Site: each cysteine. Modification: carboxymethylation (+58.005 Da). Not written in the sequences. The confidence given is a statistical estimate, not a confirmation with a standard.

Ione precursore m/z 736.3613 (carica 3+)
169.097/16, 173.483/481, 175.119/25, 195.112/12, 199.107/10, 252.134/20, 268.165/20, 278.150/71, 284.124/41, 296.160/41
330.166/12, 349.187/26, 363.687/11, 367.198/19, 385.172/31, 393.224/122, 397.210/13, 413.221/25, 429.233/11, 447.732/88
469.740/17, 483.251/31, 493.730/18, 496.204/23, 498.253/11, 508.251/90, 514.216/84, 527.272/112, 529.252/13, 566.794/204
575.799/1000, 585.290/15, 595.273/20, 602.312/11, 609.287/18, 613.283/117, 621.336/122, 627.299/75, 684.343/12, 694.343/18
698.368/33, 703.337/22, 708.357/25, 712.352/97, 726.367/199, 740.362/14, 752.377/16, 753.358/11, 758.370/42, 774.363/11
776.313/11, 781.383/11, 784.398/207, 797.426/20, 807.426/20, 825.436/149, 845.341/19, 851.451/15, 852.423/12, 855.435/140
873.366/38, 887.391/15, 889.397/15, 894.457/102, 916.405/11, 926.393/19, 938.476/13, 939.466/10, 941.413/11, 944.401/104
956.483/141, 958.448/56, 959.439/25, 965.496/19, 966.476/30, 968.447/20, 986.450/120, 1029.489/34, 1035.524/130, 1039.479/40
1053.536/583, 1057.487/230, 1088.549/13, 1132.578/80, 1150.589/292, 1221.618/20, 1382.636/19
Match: LPADTEVVCAPPTAYIDFAR
Chance of being right: 0.98
Modifications: only the fixed ones; Calculated mass: 2206.0616 Da; Mass error: +0.2 ppm; Intensity explained: 76%; Neutral mass: 2206.062 Da
Assignments: {"169.097": "int(PA)", "175.119": "y1", "195.112": "int(PP)", "199.107": "int(PT)", "278.150": "int(PPT-H2O)", "284.124": "int(PAD)", "296.160": "int(PPT)", "330.166": "int(TEV)", "367.198": "int(APPT)", "385.172": "int(PADT)", "393.224": "y3", "397.210": "b4", "429.233": "int(TEVV)", "469.740": "y8-H2O++", "498.253": "b5", "508.251": "y4", "514.216": "int(PADTE)", "527.272": "y9++", "566.794": "y10-H2O++", "575.799": "y10++", "602.312": "y11-H2O++", "609.287": "b6-H2O", "613.283": "int(PADTEV)", "621.336": "y5", "627.299": "b6", "698.368": "a7", "708.357": "b7-H2O", "726.367": "b7", "784.398": "y6", "807.426": "b8-H2O", "825.436": "b8", "855.435": "y7", "938.476": "y8-H2O", "956.483": "y8", "958.448": "a9", "968.447": "b9-H2O", "986.450": "b9", "1029.489": "a10", "1035.524": "y9-H2O", "1039.479": "b10-H2O", "1053.536": "y9", "1057.487": "b10", "1132.578": "y10-H2O", "1150.589": "y10", "1221.618": "y11", "1382.636": "y12"}

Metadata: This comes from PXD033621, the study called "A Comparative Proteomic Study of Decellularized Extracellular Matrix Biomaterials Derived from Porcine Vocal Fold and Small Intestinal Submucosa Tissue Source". The sample was taken from Sus scrofa. The sample: material: vocal fold; treatment: native (not decellularized). Proteins were subjected to digestion with trypsin. Analysis was carried out on Orbitrap Fusion.